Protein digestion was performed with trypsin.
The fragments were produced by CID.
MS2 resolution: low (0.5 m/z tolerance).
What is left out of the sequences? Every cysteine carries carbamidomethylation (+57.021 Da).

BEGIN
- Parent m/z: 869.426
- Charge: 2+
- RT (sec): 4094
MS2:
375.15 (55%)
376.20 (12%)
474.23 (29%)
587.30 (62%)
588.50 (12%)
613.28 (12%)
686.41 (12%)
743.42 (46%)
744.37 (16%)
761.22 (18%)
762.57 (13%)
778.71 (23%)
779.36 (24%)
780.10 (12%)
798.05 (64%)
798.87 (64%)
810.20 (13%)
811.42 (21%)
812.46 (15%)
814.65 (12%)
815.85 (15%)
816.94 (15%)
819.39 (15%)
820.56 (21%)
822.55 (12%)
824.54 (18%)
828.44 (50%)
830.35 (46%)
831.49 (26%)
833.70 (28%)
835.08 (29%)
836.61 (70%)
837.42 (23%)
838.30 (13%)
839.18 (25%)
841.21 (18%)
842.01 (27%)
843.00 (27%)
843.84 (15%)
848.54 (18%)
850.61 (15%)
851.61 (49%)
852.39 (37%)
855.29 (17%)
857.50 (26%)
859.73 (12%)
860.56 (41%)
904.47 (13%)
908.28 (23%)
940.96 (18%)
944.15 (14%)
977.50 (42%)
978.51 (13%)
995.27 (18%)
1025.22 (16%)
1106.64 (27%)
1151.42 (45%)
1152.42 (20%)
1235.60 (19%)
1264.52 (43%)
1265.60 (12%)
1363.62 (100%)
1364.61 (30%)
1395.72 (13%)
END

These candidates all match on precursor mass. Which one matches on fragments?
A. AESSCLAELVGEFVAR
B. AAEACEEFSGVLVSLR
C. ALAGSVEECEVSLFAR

B
b and y ion matches: 4 for A, 18 for B and 1 for C.

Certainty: secure, 99%
Peaks accounted for: 375.15 y3+; 376.20 y3+ iso1; 474.23 y4+; 587.30 y5+; 686.41 y6+; 743.42 y7+; 744.37 y7+ iso1; 761.22 b7+; 830.35 y8+; 831.49 y8+ iso1; 860.56 precursor-H2O++; 908.28 b8+; 977.50 y9+; 978.51 y9+ iso1; 995.27 b9+; 1106.64 y10+; 1151.42 b11+; 1152.42 b11+ iso1; 1235.60 y11+; 1264.52 b12+; 1265.60 b12+ iso1; 1363.62 b13+; 1364.61 b13+ iso1; 1395.72 y12+